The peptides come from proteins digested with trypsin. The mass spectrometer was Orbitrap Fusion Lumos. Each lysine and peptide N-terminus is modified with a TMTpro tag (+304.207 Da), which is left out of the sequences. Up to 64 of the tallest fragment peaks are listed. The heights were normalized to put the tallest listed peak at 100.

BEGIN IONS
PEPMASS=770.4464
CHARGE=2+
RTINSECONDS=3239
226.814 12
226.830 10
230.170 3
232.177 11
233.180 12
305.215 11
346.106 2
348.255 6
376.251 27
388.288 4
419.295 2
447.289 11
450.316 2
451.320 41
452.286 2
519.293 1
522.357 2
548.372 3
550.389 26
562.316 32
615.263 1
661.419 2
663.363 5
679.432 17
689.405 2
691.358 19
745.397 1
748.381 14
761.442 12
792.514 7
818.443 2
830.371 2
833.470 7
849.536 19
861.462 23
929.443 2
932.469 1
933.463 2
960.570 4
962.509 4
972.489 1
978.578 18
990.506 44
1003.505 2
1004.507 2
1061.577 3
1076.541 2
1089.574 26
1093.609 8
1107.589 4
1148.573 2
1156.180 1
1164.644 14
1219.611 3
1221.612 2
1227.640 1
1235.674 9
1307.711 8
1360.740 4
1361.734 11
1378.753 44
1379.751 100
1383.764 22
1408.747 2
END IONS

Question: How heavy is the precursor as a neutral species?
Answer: Computed: 1538.878 Da. Method: (m/z − 1.00728) × 2.

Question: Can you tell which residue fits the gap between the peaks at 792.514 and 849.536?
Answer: Between the peaks lies a gap of 57.022, matching glycine (G), for which the residue mass is 57.021.

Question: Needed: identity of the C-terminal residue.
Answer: Lysine, symbol K.

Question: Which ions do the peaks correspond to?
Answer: y1 (451.32) | y2 (550.39) | y3 (679.43) | y4 (792.51) | y5 (849.54) | y6 (978.58) | y7 (1093.61) | y8 (1164.64) | b1 (376.25) | b2 (447.29) | b3 (562.32) | b4 (691.36) | b5 (748.38) | b6 (861.46) | b7 (990.51) | b8 (1089.57) | y3-H2O (661.42) | y6-H2O (960.57) | b7-H2O (972.49) | a1 (348.26) | a2 (419.30) | a4 (663.36) | a6 (833.47) | a7 (962.51) | a8 (1061.58) | precursor-H2O++ (761.44) | intact tag (305.22)

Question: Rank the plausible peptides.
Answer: AADEGLEVK
ID confidence: 0.99

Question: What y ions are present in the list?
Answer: y1, y2, y3, y4, y5, y6, y7 and y8.

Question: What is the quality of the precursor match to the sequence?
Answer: The expected m/z is 770.4473, making the error -1.2 ppm.

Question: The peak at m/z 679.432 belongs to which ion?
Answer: m/z 679.432 = y3; the last 3 residues (EVK), charge 1+.

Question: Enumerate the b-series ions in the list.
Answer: b1, b2, b3, b4, b5, b6, b7 and b8.